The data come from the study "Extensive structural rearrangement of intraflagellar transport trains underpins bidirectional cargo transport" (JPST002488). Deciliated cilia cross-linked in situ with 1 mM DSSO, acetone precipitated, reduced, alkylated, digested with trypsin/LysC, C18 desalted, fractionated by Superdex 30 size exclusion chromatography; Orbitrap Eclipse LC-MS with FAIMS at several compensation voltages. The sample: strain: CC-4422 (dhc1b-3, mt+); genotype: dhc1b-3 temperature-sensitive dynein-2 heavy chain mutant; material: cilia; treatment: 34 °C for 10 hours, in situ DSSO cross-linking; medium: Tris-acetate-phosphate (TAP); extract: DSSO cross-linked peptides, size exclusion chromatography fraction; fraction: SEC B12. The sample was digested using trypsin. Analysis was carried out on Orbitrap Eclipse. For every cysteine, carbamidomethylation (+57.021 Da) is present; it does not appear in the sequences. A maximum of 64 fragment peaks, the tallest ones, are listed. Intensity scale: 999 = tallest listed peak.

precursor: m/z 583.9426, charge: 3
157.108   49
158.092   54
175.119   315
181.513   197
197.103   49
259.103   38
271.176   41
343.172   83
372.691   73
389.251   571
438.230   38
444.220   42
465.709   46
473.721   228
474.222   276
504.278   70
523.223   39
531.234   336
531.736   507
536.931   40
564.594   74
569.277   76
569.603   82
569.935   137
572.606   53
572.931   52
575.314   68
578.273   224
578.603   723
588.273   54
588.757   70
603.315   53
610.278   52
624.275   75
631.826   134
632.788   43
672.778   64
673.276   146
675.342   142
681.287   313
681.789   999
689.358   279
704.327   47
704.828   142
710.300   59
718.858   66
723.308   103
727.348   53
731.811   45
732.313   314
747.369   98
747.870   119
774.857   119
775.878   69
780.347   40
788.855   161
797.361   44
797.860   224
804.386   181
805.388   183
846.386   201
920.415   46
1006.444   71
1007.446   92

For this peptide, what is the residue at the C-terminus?
That is arginine (R).

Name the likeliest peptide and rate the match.
RGETSGRSDDNADTIR
Conf.: almost certain, 99%

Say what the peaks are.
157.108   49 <y1-H2O+>
158.092   54 <y1-NH3+>
175.119   315 <y1+>
181.513   197 <?>
197.103   49 <b2-NH3+>
259.103   38 <?>
271.176   41 <y2-NH3+>
343.172   83 <b3+>
372.691   73 <b7++>
389.251   571 <y3+>
438.230   38 <?>
444.220   42 <b4+>
465.709   46 <?>
473.721   228 <b9++>
474.222   276 <?>
504.278   70 <y4+>
523.223   39 <?>
531.234   336 <b10++>
531.736   507 <?>
536.931   40 <?>
564.594   74 <?>
569.277   76 <?>
569.603   82 <?>
569.935   137 <?>
572.606   53 <?>
572.931   52 <?>
575.314   68 <y5+>
578.273   224 <?>
578.603   723 <?>
588.273   54 <b6+>
588.757   70 <?>
603.315   53 <?>
610.278   52 <?>
624.275   75 <?>
631.826   134 <?>
632.788   43 <?>
672.778   64 <b13-NH3++>
673.276   146 <?>
675.342   142 <?>
681.287   313 <b13++>
681.789   999 <?>
689.358   279 <y6+>
704.327   47 <y13++>
704.828   142 <?>
710.300   59 <?>
718.858   66 <?>
723.308   103 <?>
727.348   53 <b7-NH3+>
731.811   45 <b14++>
732.313   314 <?>
747.369   98 <?>
747.870   119 <?>
774.857   119 <?>
775.878   69 <?>
780.347   40 <?>
788.855   161 <?>
797.361   44 <y15++>
797.860   224 <?>
804.386   181 <y7+>
805.388   183 <y7+ isotope>
846.386   201 <?>
920.415   46 <?>
1006.444   71 <y9+>
1007.446   92 <?>

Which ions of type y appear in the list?
y1, y3, y4, y5, y6, y7, y9, y13 and y15.